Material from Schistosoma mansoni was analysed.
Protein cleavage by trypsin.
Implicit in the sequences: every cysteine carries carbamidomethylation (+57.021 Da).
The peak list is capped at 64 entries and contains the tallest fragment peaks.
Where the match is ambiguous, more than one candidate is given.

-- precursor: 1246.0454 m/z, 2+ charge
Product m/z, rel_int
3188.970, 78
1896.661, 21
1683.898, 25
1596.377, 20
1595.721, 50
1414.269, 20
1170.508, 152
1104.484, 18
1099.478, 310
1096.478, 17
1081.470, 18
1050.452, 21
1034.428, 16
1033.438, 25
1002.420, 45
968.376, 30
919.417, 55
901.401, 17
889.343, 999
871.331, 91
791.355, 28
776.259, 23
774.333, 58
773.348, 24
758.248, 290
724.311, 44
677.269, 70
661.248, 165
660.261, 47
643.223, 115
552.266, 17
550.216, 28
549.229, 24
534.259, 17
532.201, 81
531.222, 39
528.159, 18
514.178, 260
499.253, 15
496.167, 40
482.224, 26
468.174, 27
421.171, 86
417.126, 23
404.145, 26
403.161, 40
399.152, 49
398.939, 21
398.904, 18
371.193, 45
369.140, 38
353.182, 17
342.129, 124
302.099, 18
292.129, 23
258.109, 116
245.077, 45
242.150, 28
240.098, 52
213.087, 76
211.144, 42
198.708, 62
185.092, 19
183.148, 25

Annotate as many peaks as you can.
889.343 (y8), 1099.478 (y10), 514.178 (PDEGD internal), 661.248 (b5-NH3), 1170.508 (y11), 342.129 (PDE internal), 258.109 (EQ internal), 643.223 (PDEGDE internal), 871.331 (y8-H2O), 421.171 (b3), 532.201 (b4-NH3), 213.087 (PD internal), 677.269 (y6), 774.333 (b6-NH3), 919.417 (b7), 240.098 (EQ-H2O internal), 399.152 (PDEG internal), 660.261 (b5-H2O), 1002.420 (y9), 371.193 (QEI internal), 245.077 (DE internal), 211.144 (PL internal), 403.161 (b3-H2O), 531.222 (b4-H2O), 550.216 (YEQE internal), 242.150 (IQ internal), 791.355 (b6), 404.145 (b3-NH3), 183.148 (PL-CO internal), 1033.438 (b8-NH3), 773.348 (b6-H2O), 549.229 (b4), 292.129 (b2), 417.126 (DEGD internal), 1050.452 (b8), 185.092 (PD-CO internal), 302.099 (DEG internal), 1081.470 (y10-H2O), 552.266 (PLPDE internal), 901.401 (b7-H2O), 353.182 (QEI-H2O internal), 499.253 (QEIQ internal)

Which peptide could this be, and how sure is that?
QYEQEIQMAAEAPLPDEGDEDL (very strong, 99%)

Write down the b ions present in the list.
b2, b3, b4, b6, b7 and b8.

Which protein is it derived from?
GTP-binding nuclear protein (G4V793), residues 195 to 216.